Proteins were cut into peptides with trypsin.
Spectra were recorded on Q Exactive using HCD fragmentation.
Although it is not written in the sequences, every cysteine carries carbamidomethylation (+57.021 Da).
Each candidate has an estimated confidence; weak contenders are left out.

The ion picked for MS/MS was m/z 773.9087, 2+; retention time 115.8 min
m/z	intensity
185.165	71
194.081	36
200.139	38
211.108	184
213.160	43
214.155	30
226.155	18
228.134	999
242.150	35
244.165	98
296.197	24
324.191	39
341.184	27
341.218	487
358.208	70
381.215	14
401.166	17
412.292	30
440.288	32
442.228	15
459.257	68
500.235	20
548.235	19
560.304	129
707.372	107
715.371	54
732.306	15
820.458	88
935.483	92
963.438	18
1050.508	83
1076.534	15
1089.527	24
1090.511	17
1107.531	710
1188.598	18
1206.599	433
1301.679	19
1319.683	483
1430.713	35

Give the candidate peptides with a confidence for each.
#1 VQLVGDDLFTTNPK [0.99]

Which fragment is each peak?
b2 at 228.134; y10 at 1107.531; b3 at 341.218; y12 at 1319.683; y11 at 1206.599; b2-NH3 at 211.108; y5 at 560.304; y6 at 707.372; y2 at 244.165; y8 at 935.483; y7 at 820.458; y9 at 1050.508; internal LV-CO at 185.165; y3 at 358.208; y4 at 459.257; y13-H2O(2+) at 715.371; internal LV at 213.160; b3-NH3 at 324.191; a2 at 200.139; y13-NH3 at 1430.713; internal QL at 242.150; b4 at 440.288; a4 at 412.292; internal QL-CO at 214.155; y3-NH3 at 341.184; y10-H2O at 1089.527; y12-H2O at 1301.679; y11-H2O at 1188.598; y2-H2O at 226.155; internal GDDL at 401.166; y10-NH3 at 1090.511; y4-NH3 at 442.228

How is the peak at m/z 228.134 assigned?
You are looking at b2 at m/z 228.134, which corresponds to the first 2 residues (VQ), charge 1+.

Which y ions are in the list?
y2, y3, y4, y5, y6, y7, y8, y9, y10, y11 and y12.

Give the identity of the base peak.
The annotation at m/z 228.134 is b2, which stands for the first 2 residues (VQ), charge 1+.

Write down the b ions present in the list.
b2, b3 and b4.